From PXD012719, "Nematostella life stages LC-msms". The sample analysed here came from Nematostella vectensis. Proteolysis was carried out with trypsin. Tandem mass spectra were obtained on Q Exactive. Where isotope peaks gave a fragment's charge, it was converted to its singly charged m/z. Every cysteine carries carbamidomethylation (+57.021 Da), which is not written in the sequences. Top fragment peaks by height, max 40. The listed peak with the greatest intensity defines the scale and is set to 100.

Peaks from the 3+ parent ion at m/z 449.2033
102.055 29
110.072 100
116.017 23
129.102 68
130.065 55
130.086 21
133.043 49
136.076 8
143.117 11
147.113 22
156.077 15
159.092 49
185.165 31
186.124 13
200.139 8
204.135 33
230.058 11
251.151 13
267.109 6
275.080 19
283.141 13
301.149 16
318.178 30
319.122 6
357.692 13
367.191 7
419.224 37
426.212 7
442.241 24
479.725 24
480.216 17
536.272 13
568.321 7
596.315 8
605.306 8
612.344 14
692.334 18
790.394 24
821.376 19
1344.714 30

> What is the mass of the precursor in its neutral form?
First m/z − 1.00728, then × 3: 1344.588 Da.

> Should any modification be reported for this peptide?
Modifications to report: none.

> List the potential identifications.
CNIHESWTNGK - firm

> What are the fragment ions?
102.055 -> E immonium; 110.072 -> H immonium; 129.102 -> y1-H2O; 130.086 -> y1-NH3; 133.043 -> a1; 147.113 -> y1; 159.092 -> W immonium; 186.124 -> y2-H2O; 204.135 -> y2; 251.151 -> internal IH; 267.109 -> internal HE; 275.080 -> b2; 301.149 -> y3-NH3; 318.178 -> y3; 319.122 -> b5-NH3 2+; 419.224 -> y4; 479.725 -> y8 2+; 536.272 -> y9 2+; 605.306 -> y5; 692.334 -> y6; 821.376 -> y7